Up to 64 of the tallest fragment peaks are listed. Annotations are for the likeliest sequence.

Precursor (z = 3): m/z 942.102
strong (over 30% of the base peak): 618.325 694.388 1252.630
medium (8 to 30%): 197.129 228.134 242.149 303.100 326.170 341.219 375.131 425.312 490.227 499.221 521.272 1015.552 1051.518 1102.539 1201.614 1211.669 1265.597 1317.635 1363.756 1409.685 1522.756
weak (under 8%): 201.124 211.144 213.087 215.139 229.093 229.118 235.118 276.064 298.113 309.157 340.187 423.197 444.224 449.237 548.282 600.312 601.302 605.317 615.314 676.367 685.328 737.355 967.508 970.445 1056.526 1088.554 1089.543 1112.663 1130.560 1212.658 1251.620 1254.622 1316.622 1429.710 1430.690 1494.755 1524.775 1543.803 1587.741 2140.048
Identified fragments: int. PPN 309.157, int. PLE 340.187, y4 521.272, y5-NH3 601.302, y5 618.325, y9 1088.554, y19^2 1102.539
Suggested sequence: AMSDSEPPLETM[Oxidation]FGNIYHGIPPNYK
Estimated probability: 0.55

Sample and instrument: Taxonomy: Schistosoma mansoni. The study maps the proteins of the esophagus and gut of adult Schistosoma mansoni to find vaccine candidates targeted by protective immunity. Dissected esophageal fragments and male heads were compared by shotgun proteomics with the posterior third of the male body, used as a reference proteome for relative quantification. For digestion, trypsin was used.